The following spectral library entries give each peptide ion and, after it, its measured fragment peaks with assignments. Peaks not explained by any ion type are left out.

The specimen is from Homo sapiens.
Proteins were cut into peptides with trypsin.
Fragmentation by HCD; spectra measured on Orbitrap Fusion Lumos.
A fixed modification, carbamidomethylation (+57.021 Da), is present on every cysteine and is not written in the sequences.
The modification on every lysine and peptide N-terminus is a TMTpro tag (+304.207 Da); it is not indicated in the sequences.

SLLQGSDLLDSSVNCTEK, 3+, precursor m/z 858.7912
388.146: 14 = int. QGSD;
392.246: 8 = b1;
451.320: 51 = y1;
505.331: 29 = b2;
580.362: 35 = y2;
618.415: 62 = b3;
681.410: 40 = y3;
746.474: 43 = b4;
803.494: 12 = b5;
841.441: 25 = y4;
890.527: 10 = b6;
938.458: 12 = y5-NH3;
955.484: 68 = y5;
1005.554: 100 = b7;
1054.551: 14 = y6;
1118.637: 45 = b8;
1141.584: 12 = y7;
1228.617: 9 = y8;
1231.724: 17 = b9;
1343.644: 15 = y9;
1346.749: 13 = b10;
1502.803: 8 = b12-H2O
Chance of being right: 0.99

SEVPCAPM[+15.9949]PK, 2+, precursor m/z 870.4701
245.095: 4 = int. PM[+15.9949];
258.090: 4 = int. PC;
305.214: 9 = tag ion;
329.127: 5 = int. PCA;
392.246: 7 = b1;
451.320: 10 = y1;
493.295: 8 = a2;
503.278: 4 = b2-H2O;
521.289: 65 = b2;
548.373: 80 = y2;
560.795: 2 = y7(2+);
573.214: 4 = int. PCAPM[+15.9949];
592.364: 26 = a3;
620.358: 94 = b3;
631.412: 2 = y3-CH4SO;
728.462: 51 = y4-CH4SO;
792.462: 28 = y4;
799.501: 12 = y5-CH4SO;
838.471: 100 = parent-CH4SO(2+);
849.447: 4 = a5;
861.467: 4 = parent-H2O(2+);
863.496: 6 = y5;
877.440: 18 = b5;
920.483: 8 = a6;
948.478: 35 = b6;
959.529: 4 = y6-CH4SO;
1045.530: 3 = b7;
1056.583: 64 = y7-CH4SO;
1120.581: 36 = y7;
1128.568: 9 = b8-CH4SO;
1155.649: 7 = y8-CH4SO;
1192.566: 6 = b8;
1219.651: 3 = y8
Chance of being right: 0.99

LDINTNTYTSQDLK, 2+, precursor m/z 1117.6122
305.214: 24 = tag ion;
390.303: 14 = a1;
418.299: 37 = b1;
451.320: 65 = y1;
533.326: 100 = b2;
564.404: 72 = y2;
646.410: 36 = b3;
679.431: 21 = y3;
760.452: 28 = b4;
790.462: 6 = y4-NH3;
807.489: 15 = y4;
861.499: 20 = b5;
894.521: 30 = y5;
975.544: 18 = b6;
995.569: 30 = y6;
1058.579: 8 = b7-H2O;
1076.589: 18 = b7;
1108.608: 6 = parent-H2O(2+);
1109.104: 31 = parent-NH3(2+);
1158.630: 13 = y7;
1221.641: 7 = b8-H2O;
1239.655: 26 = b8;
1259.682: 10 = y8;
1260.682: 14 = y8 13C;
1340.698: 11 = b9;
1341.702: 15 = b9 13C;
1373.721: 9 = y9;
1474.767: 9 = y10;
1475.773: 14 = y10 13C;
1571.798: 5 = y11-NH3;
1588.812: 7 = y11;
1670.818: 14 = b12;
1701.886: 8 = y12
Chance of being right: 0.99

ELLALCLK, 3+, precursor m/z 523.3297
157.133: 3 = int. LA-CO;
185.128: 2 = int. LA;
246.127: 17 = int. LC-CO;
274.122: 6 = int. LC;
282.706: 1 = y2(2+);
305.214: 6 = tag ion;
362.721: 5 = y3(2+);
406.262: 1 = a1;
434.257: 17 = b1;
451.320: 87 = y1;
519.347: 3 = a2;
546.395: 1 = y2-H2O;
547.341: 45 = b2;
564.404: 55 = y2;
632.430: 4 = a3;
660.425: 66 = b3;
703.468: 4 = a4;
706.423: 1 = y3-H2O;
707.410: 2 = y3-NH3;
724.434: 30 = y3;
731.462: 100 = b4;
816.551: 3 = a5;
837.518: 6 = y4;
844.546: 24 = b5;
908.556: 2 = y5;
976.582: 2 = a6;
1004.577: 3 = b6
Chance of being right: 0.99